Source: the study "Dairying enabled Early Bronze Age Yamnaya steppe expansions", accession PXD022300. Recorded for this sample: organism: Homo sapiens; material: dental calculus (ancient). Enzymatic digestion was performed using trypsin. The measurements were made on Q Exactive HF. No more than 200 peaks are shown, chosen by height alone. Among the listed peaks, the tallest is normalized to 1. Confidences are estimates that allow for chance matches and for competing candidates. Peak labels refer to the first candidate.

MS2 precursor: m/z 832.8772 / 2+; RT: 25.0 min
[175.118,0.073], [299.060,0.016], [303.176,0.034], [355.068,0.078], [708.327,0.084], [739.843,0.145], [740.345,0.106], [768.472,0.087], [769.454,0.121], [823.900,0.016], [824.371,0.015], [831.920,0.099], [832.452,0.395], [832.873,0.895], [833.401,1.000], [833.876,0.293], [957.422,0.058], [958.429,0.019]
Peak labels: 175.118 is y1 +R | 303.176 is y3 +AG | 708.327 is y6 +FEE | 739.843 is y13++ | 957.422 is b9 | 832.873 is precursor++ | 740.345 is y13++ isotope | 958.429 is b9 isotope
Assignment: ADLAEREGDFEEAGR (90%)
PTMs: none | Chemical formula: C68H105N21O28 | Monoisotopic mass: 1663.7438 Da | Precursor mass error: -2.4 ppm | Explained intensity: 40% | Bond coverage: 4 of 14 | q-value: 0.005